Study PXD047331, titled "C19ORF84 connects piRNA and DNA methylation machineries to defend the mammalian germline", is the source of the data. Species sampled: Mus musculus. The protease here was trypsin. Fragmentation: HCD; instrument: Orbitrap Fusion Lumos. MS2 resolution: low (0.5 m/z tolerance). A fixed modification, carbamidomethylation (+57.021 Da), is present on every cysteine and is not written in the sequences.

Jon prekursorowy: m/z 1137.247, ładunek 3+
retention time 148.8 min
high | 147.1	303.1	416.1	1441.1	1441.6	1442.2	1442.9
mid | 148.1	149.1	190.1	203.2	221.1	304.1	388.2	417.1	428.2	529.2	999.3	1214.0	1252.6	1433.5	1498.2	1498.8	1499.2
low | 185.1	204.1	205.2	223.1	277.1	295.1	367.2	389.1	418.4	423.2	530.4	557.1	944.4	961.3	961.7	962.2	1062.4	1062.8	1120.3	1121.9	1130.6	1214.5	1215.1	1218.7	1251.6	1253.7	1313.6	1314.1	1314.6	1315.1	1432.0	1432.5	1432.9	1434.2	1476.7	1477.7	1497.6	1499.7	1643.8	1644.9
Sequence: [Acetyl]-M[Oxidation]LLLPSAAEGQGTAITHALTSASSVCQVEPVGR
Certainty: 0.90
Calculated monoisotopic mass: 3408.7017 Da
Explained intensity: 37%
Bonds covered: 9 of 32
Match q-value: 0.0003
Protein match: DnaJ homolog subfamily C member 2 (Dnajc2, P54103)
Measured neutral mass: 3408.719 Da
Fragment annotation:
y4+: 428.2
y8+: 944.4
y10+: 1130.6
y14+: 1476.7
y24++: 1214.0
y29++: 1441.6
y30++: 1498.2
b1+: 190.1
b2+: 303.1
b3+: 416.1
b4+: 529.2
a3+: 388.2
b3+ M+1: 417.1
y14+ M+1: 1477.7